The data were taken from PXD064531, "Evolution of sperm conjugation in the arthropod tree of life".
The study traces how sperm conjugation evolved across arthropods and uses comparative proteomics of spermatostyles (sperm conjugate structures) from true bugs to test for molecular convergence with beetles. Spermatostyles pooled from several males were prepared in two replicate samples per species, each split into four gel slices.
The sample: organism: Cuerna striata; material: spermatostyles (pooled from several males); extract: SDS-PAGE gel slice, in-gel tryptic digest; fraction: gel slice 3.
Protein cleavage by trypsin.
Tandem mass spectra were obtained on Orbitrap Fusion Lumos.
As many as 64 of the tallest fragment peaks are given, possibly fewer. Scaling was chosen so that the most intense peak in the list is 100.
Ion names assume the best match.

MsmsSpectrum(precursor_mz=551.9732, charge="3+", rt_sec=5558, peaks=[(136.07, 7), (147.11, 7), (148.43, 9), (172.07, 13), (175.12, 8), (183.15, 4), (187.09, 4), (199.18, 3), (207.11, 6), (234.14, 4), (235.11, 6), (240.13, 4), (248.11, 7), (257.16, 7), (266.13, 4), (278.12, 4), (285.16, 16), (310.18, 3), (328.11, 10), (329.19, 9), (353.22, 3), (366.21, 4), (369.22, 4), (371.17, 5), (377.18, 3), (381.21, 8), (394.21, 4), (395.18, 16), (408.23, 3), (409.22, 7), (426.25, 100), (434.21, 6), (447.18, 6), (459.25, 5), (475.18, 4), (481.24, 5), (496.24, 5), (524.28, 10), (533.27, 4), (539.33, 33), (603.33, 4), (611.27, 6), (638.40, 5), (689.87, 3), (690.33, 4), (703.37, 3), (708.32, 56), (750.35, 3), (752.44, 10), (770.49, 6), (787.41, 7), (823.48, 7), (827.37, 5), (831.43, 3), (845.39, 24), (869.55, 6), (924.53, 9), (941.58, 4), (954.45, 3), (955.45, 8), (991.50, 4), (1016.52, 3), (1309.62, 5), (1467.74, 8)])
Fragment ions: 175.12 -> y1 +R, 329.19 -> y3 +PG, 426.25 -> y4 +P, 539.33 -> y5 +L, 638.40 -> y6 +V, 752.44 -> y7 +N, 823.48 -> y8 +A, 924.53 -> y9 +T, 172.07 -> b2 +GN, 285.16 -> b3 +I, 831.43 -> b8, 1016.52 -> b10 +AN, 408.23 -> y4-H2O, 409.22 -> y4-NH3, 381.21 -> b4-NH3, 257.16 -> a3
Possible sequences:
#1 GNIIGQFTANVLPPGR: 99%
Elemental formula: C74H120N22O21
Mass error: -1.2 ppm
Intensity explained: 43%
Bond coverage: 10 of 15
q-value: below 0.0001
Stretches of unproven order: G1-N2, I4-F7, P14-G15